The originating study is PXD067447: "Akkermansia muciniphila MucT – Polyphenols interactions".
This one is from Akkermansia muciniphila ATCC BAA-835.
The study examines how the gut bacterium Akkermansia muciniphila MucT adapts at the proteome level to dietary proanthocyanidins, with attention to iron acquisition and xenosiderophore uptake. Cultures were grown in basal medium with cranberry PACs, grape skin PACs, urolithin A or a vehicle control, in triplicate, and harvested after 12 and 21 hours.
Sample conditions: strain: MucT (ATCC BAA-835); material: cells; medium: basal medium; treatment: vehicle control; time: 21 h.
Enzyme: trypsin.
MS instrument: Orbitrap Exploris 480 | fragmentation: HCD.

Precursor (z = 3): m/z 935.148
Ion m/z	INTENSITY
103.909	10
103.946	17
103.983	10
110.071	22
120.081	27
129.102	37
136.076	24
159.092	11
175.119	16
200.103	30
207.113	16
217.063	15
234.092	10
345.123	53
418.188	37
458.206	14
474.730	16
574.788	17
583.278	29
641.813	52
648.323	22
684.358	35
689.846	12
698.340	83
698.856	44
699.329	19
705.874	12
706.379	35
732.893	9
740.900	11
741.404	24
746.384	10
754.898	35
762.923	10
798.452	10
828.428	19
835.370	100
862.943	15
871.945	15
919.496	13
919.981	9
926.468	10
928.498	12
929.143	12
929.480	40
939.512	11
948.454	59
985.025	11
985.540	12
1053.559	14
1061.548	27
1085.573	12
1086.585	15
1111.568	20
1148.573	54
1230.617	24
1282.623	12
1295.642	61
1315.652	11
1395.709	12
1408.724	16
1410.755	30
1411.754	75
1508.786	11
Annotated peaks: y1 +R 175.119, y5 583.278, y7 +HD 835.370, y7²⁺ 418.188, y8 +L 948.454, y8²⁺ 474.730, y9 +L 1061.548, y10 +S 1148.573, y10²⁺ 574.788, y11 +F 1295.642, y11²⁺ 648.323, y12 +L 1408.724, b11 1282.623, b11²⁺ 641.813, b12 +L 1395.709, b13 +L 1508.786, b13²⁺ 754.898, b14²⁺ +F 828.428, b15²⁺ +S 871.945, b16²⁺ +L 928.498, b17²⁺ +L 985.025, b18²⁺ +H 1053.559, b12-NH3²⁺ 689.846, b13-NH3²⁺ 746.384, b15-H2O²⁺ 862.943, b16-NH3²⁺ 919.981, a2 207.113, precursor-H2O³⁺ 929.143, imm. H 110.071, imm. F 120.081, imm. Y 136.076
Top hit: AYKDRYSNLGNLLFSLLHDSSYAR - fairly high, 90%
Mods: none | Formula: C126H191N35O38 | Calculated mass: 2802.4089 Da | Matched intensity: 51% | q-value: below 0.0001 | Protein: Alpha-2-macroglobulin domain protein (Amuc_1565, B2ULJ9) | Location: 496-519 | Species: Akkermansia muciniphila | Observed mass: 2802.422 Da | Stretches of unproven order: A1-N11, S20-A23